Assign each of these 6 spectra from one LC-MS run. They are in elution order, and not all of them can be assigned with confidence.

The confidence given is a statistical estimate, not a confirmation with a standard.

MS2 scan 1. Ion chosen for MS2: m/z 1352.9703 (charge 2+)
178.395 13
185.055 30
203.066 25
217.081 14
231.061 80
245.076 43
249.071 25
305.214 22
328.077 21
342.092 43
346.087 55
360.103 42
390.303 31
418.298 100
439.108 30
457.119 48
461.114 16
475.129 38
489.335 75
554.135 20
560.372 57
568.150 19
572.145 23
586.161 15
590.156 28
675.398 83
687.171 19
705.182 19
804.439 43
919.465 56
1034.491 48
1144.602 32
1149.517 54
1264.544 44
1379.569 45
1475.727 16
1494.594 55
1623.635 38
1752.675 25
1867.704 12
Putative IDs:
- [TMTpro]-LAADEDDDDDDEEDDDEDDDD - confident, 99%
PTMs: a TMTpro tag on the N-terminus
Calculated mass: 2703.9236 Da
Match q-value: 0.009
Protein: Nucleophosmin (NPM1, P06748)
Protein positions: 158-178
Annotation:
* 217.081 = int. DE-CO
* 231.061 = y2-H2O
* 245.076 = int. DE
* 249.071 = y2
* 305.214 = tag ion
* 342.092 = int. DED-H2O
* 346.087 = y3-H2O
* 360.103 = int. DED
* 390.303 = a1
* 418.298 = b1
* 461.114 = y4-H2O
* 475.129 = int. DEDD
* 489.335 = b2
* 560.372 = b3
* 590.156 = y5-H2O
* 675.398 = b4
* 705.182 = y6-H2O
* 804.439 = b5
* 919.465 = b6
* 1034.491 = b7
* 1149.517 = b8
* 1264.544 = b9
* 1379.569 = b10
* 1494.594 = b11
* 1623.635 = b12
* 1752.675 = b13
* 1867.704 = b14

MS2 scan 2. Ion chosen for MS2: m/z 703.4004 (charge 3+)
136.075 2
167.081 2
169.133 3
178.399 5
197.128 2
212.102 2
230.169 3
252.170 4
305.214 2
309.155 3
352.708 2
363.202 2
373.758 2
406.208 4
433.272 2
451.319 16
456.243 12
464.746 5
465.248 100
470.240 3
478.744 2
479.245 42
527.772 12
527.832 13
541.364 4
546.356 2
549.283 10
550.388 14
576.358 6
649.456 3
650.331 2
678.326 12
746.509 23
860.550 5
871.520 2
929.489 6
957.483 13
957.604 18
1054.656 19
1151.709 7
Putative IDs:
- [TMTpro]-EDEIS[Dehydrated]PPPPNPVVK[TMTpro] - fairly confident, 85%
PTMs: a TMTpro tag on the N-terminus, dehydration on S5 and a TMTpro tag on K14
Calculated mass: 2107.1811 Da
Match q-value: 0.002
Protein: cAMP-dependent protein kinase type I-alpha regulatory subunit (PRKAR1A, P10644)
Protein positions: 79-92
Annotation:
* 167.081 = int. S[Dehydrated]P
* 169.133 = int. PV-CO
* 197.128 = int. PV
* 212.102 = int. PN
* 305.214 = tag ion
* 309.155 = int. PPN
* 373.758 = y4++
* 406.208 = int. PPPN
* 451.319 = y1
* 527.832 = y7++
* 549.283 = b2
* 550.388 = y2
* 576.358 = y8++
* 649.456 = y3
* 650.331 = a3
* 678.326 = b3
* 746.509 = y4
* 860.550 = y5
* 929.489 = a6
* 957.483 = b6
* 957.604 = y6
* 1054.656 = y7
* 1151.709 = y8

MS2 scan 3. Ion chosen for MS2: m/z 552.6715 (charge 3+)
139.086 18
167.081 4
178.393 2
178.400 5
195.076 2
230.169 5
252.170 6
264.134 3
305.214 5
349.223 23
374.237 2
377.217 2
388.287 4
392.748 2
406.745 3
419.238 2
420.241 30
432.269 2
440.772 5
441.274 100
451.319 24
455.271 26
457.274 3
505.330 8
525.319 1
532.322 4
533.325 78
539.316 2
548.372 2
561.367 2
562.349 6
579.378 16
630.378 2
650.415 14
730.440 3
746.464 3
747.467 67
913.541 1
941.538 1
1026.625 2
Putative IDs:
- [TMTpro]-DIPLS[Dehydrated]PPAQK[TMTpro] - fairly confident, 90%
PTMs: a TMTpro tag on the N-terminus, dehydration on S5 and a TMTpro tag on K10
Calculated mass: 1654.9903 Da
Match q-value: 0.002
Protein: Rho GTPase-activating protein 25 (ARHGAP25, P42331)
Protein positions: 358-367
Annotation:
* 139.086 = int. S[Dehydrated]P-CO
* 167.081 = int. S[Dehydrated]P
* 264.134 = int. S[Dehydrated]PP
* 305.214 = tag ion
* 374.237 = y4++
* 377.217 = int. PLS[Dehydrated]P
* 420.241 = b1
* 451.319 = y1
* 457.274 = y6++
* 505.330 = a2
* 533.325 = b2
* 561.367 = y2-H2O
* 579.378 = y2
* 630.378 = b3
* 650.415 = y3
* 730.440 = y4-NH3
* 747.467 = y4
* 913.541 = y6
* 1026.625 = y7

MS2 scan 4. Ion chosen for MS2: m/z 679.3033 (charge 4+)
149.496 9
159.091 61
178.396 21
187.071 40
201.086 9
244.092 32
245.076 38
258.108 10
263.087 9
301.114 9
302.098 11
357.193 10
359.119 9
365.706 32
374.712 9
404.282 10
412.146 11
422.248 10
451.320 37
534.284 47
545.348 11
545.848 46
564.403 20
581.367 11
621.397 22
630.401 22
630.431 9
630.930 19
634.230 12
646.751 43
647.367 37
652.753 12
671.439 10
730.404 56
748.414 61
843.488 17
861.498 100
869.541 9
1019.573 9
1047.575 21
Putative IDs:
- [TMTpro]-DNLTLWTSDTQGDEAEAGEGGEN[Deamidated] - tentative, 40%
- [TMTpro]-DNLTLWTSDTQGDEAEAGEGGEN with an M+1 precursor - doubtful, 15%
Either deamidation, or the instrument picked a heavier isotope.
Annotation for the first candidate:
* 159.091 = imm W
* 187.071 = int. GE
* 201.086 = int. EA
* 244.092 = int. GEG
* 245.076 = y2-H2O
* 258.108 = int. EAG
* 263.087 = y2
* 301.114 = int. QGD
* 302.098 = y3-H2O
* 359.119 = y4-H2O
* 534.284 = b2
* 634.230 = y7
* 647.367 = b3
* 730.404 = b4-H2O
* 748.414 = b4
* 843.488 = b5-H2O
* 861.498 = b5
* 1047.575 = b6

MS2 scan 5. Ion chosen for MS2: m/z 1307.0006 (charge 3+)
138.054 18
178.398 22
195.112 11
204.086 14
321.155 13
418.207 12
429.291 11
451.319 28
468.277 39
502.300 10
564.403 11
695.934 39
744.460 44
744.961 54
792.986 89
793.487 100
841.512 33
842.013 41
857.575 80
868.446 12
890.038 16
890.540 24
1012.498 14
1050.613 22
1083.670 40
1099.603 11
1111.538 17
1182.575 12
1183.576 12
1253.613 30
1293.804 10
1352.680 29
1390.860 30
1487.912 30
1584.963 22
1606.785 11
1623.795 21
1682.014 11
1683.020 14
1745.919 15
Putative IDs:
- [TMTpro]-YPLC[Carbamidomethyl]SADAAVSTT[Phospho]PPGS[Phospho]PPPPPPLPEPPVLK[TMTpro] with an M+1 precursor - tentative, 50%
- [TMTpro]-YPLC[Carbamidomethyl]SADAAVS[Phospho]TTPPGS[Phospho]PPPPPPLPEPPVLK[TMTpro] with an M+1 precursor - doubtful, 25%
- [TMTpro]-YPLC[Carbamidomethyl]SADAAVST[Phospho]TPPGS[Phospho]PPPPPPLPEPPVLK[TMTpro] with an M+1 precursor - doubtful, 20%
Positional isomers that this scan does not fully resolve.
Protein: Death-inducer obliterator 1 (DIDO1, Q9BTC0)
Protein positions: 1244-1274
Annotation for the first candidate:
* 195.112 = int. PP
* 429.291 = y5++
* 451.319 = y1
* 468.277 = b1
* 502.300 = int. PPPPL
* 564.403 = y2
* 695.934 = y10++
* 744.460 = y11++
* 744.961 = y11++ 13C
* 792.986 = y12++
* 793.487 = y12++ 13C
* 841.512 = y13++
* 842.013 = y13++ 13C
* 857.575 = y5
* 890.038 = y14++
* 890.540 = y14++ 13C
* 1083.670 = y7
* 1111.538 = b7
* 1182.575 = b8
* 1183.576 = b8 13C
* 1253.613 = b9
* 1293.804 = y9
* 1352.680 = b10
* 1390.860 = y10
* 1487.912 = y11
* 1584.963 = y12
* 1623.795 = b13-H3PO4
* 1682.014 = y13
* 1683.020 = y13 13C

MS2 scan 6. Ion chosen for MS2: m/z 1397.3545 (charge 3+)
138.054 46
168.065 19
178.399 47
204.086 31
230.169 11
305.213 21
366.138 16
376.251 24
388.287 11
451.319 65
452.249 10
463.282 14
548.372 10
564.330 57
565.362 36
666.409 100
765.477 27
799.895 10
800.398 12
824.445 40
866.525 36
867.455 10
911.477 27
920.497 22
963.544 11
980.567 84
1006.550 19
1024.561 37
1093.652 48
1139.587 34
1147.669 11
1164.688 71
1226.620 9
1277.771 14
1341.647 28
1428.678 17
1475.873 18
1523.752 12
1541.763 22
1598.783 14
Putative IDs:
- [TMTpro]-ASTPYSIDSDSLGMEC[Carbamidomethyl]IISGSAS[Phospho]PTLAINTVTNK[TMTpro] with an M+1 precursor - leaning, 65%
- [TMTpro]-ASTPYSIDSDSLGMEC[Carbamidomethyl]IIS[Phospho]GSASPTLAINTVTNK[TMTpro] with an M+1 precursor - doubtful, 15%
- [TMTpro]-ASTPYSIDSDSLGMEC[Carbamidomethyl]IISGS[Phospho]ASPTLAINTVTNK[TMTpro] with an M+1 precursor - doubtful, 15%
Positional isomers that this scan does not fully resolve.
Protein: Forkhead box protein J3 (FOXJ3, Q9UPW0)
Protein positions: 177-210
Annotation for the first candidate:
* 305.213 = tag ion
* 376.251 = b1
* 451.319 = y1
* 463.282 = b2
* 564.330 = b3
* 565.362 = y2
* 666.409 = y3
* 765.477 = y4
* 824.445 = b5
* 866.525 = y5
* 911.477 = b6
* 963.544 = y6-NH3
* 980.567 = y6
* 1006.550 = b7-H2O
* 1024.561 = b7
* 1093.652 = y7
* 1139.587 = b8
* 1147.669 = y8-NH3
* 1164.688 = y8
* 1226.620 = b9
* 1277.771 = y9
* 1341.647 = b10
* 1428.678 = b11
* 1475.873 = y11
* 1523.752 = b12-H2O
* 1541.763 = b12
* 1598.783 = b13

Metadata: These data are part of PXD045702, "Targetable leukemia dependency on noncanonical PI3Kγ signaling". The sample is from Homo sapiens. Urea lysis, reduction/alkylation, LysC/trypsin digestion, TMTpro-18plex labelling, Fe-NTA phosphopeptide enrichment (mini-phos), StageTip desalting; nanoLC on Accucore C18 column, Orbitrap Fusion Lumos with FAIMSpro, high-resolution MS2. Conditions of this sample: extract: phosphopeptide enrichment (Fe-NTA). The protease used was trypsin. Instrument: Orbitrap Fusion Lumos; fragmentation: HCD.